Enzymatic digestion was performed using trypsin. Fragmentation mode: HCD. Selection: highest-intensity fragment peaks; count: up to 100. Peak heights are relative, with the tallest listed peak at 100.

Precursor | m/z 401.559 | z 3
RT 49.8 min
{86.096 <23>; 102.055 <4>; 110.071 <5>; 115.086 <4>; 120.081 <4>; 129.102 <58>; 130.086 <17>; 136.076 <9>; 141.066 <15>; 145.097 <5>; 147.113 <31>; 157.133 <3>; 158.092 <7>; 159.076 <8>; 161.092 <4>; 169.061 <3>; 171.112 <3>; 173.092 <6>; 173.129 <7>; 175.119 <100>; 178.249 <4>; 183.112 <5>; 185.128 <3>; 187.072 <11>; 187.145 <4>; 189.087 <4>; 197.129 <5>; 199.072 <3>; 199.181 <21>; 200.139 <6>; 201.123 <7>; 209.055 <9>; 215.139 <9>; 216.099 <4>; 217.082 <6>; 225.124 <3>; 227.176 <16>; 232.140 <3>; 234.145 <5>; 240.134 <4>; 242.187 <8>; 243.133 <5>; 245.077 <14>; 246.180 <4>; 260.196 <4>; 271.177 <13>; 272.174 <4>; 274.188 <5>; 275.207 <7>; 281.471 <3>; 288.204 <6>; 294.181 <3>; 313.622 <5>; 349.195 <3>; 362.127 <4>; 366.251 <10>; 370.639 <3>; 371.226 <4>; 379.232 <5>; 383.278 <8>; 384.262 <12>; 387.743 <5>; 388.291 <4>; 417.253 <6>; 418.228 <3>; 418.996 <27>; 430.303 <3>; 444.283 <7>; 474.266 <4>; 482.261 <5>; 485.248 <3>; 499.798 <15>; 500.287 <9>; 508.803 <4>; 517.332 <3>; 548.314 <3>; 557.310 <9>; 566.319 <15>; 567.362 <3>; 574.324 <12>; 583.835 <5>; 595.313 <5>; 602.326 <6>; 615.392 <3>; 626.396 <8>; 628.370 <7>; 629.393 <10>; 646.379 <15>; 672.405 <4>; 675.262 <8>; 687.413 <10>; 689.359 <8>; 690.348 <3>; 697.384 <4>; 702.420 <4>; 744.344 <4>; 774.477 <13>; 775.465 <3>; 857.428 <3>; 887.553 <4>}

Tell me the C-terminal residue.
Residue: lysine (K).

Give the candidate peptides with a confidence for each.
ADELKEELKK (0.99)

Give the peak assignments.
86.096 = imm(L/I); 102.055 = imm(E); 129.102 = y1-H2O; 130.086 = y1-NH3; 147.113 = y1; 159.076 = a2; 169.061 = b2-H2O; 187.072 = b2; 275.207 = y2; 379.232 = y6-NH3 2+; 387.743 = y6 2+; 388.291 = y3; 444.283 = y7 2+; 499.798 = y8-H2O 2+; 500.287 = y8-NH3 2+; 508.803 = y8 2+; 517.332 = y4; 557.310 = y9-H2O 2+; 566.319 = y9 2+; 628.370 = y5-H2O; 646.379 = y5; 774.477 = y6; 887.553 = y7

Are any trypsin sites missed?
Yes; the enzyme missed 2, after K5 and K9.